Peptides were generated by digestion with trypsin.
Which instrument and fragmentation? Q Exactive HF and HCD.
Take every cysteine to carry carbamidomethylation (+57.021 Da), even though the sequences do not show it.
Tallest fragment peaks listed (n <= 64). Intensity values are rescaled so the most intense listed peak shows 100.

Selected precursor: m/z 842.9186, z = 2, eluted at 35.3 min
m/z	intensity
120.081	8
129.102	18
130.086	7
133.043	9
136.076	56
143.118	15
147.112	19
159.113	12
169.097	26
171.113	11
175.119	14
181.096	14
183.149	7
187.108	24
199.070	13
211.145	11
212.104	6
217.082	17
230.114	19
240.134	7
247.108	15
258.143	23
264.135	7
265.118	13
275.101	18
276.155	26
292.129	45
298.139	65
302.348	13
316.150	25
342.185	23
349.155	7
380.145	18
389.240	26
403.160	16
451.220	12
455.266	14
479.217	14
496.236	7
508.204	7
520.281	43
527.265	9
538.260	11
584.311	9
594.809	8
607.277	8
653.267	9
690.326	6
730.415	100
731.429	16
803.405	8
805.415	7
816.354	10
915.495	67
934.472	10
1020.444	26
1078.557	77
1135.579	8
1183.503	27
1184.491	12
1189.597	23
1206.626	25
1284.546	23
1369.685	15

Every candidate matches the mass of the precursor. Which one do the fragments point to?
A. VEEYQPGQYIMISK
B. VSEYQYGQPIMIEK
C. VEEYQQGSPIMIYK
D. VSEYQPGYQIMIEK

B

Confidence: confident, 99%
Annotated peaks: 147.112 [y1], 276.155 [y2], 389.240 [y3], 520.281 [y4], 730.415 [y6], 915.495 [y8], 1078.557 [y9], 1206.626 [y10], 1369.685 [y11], 187.108 [b2], 316.150 [b3], 479.217 [b4], 607.277 [b5], 129.102 [y1-H2O], 130.086 [y1-NH3], 258.143 [y2-H2O], 1189.597 [y10-NH3], 594.809 [y10-H2O++], 169.097 [b2-H2O], 298.139 [b3-H2O], 159.113 [a2], 451.220 [a4], 183.149 [int. PI-CO], 199.070 [int. SE-H2O], 211.145 [int. PI], 217.082 [int. SE], 264.135 [int. YQ-CO], 292.129 [int. YQ], 342.185 [int. PIM], 380.145 [int. SEY], 455.266 [int. PIMI], 508.204 [int. SEYQ], 584.311 [int. PIMIE], 136.076 [imm(Y)]